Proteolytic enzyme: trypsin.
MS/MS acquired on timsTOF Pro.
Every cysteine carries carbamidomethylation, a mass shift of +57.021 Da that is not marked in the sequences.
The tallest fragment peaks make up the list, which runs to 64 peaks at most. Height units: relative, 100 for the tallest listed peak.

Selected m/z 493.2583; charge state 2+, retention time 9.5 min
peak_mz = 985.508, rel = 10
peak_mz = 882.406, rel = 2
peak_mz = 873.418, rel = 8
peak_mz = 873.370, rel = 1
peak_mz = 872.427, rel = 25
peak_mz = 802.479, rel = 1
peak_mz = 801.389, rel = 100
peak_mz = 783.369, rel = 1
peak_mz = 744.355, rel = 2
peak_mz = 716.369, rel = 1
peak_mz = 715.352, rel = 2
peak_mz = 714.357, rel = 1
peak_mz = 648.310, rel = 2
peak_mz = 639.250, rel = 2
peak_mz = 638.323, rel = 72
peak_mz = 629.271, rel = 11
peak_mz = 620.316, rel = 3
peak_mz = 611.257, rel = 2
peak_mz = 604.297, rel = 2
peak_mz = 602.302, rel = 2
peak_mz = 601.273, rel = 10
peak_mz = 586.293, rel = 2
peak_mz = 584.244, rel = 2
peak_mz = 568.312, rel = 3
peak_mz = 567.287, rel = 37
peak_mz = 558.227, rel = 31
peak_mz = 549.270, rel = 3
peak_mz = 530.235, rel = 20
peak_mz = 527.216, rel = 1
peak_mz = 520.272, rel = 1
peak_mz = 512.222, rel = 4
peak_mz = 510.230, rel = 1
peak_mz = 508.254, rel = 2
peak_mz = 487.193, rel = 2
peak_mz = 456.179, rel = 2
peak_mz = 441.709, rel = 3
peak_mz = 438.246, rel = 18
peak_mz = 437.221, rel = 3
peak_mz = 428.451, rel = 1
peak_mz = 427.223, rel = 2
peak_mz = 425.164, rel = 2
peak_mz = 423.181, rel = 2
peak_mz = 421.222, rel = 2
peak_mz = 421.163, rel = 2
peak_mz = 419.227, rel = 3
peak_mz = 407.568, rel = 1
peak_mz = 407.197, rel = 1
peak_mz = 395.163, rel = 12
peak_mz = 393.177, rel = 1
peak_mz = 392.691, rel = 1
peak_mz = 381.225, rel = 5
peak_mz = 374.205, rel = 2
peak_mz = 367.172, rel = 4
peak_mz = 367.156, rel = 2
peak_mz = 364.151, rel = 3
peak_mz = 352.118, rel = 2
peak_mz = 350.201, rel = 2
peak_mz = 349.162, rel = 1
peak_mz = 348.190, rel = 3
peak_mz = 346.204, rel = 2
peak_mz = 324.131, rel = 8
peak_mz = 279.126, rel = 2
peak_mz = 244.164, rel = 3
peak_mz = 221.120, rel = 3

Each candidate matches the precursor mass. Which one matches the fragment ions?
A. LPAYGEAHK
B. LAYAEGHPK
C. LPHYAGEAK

Candidate B, LAYAEGHPK. Counting the matched b and y ions gives 1 for A, 9 for B and 2 for C.

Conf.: confident
Assigned peaks: 244.164 is y_2 | 381.225 is y_3 | 438.246 is y_4 | 567.287 is y_5 | 638.323 is y_6 | 801.389 is y_7 | 872.427 is y_8 | 348.190 is b_3 | 419.227 is b_4 | 421.222 is y_4-NH3 | 549.270 is y_5-H2O | 620.316 is y_6-H2O | 783.369 is y_7-H2O | 985.508 is parent | 324.131 is int(EGH) | 364.151 is int(YAE)